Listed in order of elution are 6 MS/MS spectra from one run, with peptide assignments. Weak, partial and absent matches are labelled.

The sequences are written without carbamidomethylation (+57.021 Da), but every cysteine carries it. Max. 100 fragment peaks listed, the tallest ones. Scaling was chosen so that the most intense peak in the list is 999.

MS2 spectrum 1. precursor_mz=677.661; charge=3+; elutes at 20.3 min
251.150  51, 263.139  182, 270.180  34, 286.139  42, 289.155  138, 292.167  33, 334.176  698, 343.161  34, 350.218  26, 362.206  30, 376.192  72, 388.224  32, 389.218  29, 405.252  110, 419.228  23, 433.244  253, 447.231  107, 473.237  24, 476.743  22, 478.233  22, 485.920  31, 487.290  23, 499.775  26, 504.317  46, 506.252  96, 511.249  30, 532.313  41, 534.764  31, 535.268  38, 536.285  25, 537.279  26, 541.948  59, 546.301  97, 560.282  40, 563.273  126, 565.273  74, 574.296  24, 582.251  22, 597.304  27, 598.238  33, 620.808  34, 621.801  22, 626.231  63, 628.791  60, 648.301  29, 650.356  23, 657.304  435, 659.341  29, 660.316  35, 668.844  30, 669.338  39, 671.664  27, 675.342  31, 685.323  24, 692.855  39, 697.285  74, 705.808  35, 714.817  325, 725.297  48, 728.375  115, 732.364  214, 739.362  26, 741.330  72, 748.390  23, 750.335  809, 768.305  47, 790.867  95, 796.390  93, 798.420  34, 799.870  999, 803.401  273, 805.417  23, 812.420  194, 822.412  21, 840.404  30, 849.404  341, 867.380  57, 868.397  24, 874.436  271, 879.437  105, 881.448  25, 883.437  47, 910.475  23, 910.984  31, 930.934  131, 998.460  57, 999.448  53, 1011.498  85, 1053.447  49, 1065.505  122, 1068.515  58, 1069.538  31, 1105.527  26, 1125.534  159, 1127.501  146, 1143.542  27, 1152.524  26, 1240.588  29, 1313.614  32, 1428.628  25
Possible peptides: no peptide assigned

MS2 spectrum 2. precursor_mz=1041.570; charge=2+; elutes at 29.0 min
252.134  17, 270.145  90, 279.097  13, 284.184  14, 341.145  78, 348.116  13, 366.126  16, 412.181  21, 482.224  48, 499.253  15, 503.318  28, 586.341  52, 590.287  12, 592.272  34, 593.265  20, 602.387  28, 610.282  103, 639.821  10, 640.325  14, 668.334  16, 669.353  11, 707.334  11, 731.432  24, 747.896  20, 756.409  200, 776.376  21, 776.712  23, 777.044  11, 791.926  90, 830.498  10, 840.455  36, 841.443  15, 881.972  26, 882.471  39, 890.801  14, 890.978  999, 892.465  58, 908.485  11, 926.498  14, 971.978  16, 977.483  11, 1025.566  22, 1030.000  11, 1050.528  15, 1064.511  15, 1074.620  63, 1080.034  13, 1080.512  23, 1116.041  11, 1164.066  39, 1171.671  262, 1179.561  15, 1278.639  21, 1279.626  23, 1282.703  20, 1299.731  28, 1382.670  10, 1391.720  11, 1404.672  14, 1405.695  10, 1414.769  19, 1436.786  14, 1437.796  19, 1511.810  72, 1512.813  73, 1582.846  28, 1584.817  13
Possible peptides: no peptide assigned

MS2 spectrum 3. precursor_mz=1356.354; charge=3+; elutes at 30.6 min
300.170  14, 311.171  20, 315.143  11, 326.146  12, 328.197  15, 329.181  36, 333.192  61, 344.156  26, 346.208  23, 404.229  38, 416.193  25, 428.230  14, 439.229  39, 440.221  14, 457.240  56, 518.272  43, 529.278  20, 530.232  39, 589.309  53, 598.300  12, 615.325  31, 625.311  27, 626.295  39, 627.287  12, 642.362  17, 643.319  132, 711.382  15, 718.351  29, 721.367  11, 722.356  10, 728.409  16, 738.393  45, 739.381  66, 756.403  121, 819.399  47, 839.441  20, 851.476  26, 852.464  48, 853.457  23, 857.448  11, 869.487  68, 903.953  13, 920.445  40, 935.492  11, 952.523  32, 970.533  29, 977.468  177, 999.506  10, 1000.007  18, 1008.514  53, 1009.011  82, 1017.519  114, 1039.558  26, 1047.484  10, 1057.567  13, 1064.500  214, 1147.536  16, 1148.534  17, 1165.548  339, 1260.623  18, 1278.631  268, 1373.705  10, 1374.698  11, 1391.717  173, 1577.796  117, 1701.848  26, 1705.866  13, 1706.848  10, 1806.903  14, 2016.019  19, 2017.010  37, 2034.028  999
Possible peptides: unidentified

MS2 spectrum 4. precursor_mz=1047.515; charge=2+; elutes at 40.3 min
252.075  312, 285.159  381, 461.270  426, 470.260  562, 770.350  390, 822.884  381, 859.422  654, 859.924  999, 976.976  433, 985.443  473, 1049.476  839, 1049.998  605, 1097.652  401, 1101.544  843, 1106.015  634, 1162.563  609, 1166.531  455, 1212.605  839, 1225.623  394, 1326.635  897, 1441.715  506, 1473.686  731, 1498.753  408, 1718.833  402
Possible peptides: unassigned

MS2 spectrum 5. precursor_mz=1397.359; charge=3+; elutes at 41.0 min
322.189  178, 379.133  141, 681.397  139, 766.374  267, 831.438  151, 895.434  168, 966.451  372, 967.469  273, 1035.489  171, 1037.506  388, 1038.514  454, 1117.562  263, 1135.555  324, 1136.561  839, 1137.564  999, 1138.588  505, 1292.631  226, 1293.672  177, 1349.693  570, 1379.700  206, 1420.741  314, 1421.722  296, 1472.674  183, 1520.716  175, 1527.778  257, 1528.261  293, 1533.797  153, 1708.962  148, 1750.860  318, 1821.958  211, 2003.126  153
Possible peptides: no reliable match

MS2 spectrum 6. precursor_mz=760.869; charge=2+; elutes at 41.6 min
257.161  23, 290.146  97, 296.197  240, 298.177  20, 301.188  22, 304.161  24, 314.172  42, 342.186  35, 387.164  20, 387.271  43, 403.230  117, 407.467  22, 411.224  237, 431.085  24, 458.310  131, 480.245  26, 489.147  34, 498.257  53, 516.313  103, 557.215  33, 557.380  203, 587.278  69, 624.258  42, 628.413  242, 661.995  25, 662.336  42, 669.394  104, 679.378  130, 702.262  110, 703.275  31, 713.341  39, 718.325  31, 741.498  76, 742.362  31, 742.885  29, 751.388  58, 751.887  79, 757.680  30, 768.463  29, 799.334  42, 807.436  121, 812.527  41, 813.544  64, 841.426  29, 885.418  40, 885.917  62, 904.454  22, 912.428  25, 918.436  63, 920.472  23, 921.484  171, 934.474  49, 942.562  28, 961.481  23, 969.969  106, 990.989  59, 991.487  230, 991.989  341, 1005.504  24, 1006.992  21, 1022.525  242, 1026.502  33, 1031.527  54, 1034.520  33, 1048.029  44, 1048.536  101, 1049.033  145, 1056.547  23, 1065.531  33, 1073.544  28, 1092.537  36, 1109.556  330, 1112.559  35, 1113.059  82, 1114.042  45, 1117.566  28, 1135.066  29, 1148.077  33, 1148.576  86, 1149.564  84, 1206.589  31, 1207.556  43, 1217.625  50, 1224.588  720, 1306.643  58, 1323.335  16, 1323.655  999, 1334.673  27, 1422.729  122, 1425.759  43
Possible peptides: unknown
A peptide near this m/z would explain some peaks: IVGETGGKDFIVAHPSAADDLEALAVAIVR/4 at m/z 759.41, with y3+ 387.27, y4+ 458.31, y5+ 557.38, y6+ 628.41, y7+ 741.50

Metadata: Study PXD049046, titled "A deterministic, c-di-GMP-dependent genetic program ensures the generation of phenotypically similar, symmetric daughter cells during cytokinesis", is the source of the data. The sample was obtained from Myxococcus xanthus. Recorded for this sample: material: cells; treatment: biotin 100 µM and cephalexin 35 µg/ml; time: 4 h; medium: 1% CTT liquid medium; extract: streptavidin enrichment of biotinylated proteins, on-bead tryptic digest. Digested with trypsin. Data were collected with HCD fragmentation on Orbitrap Exploris 480.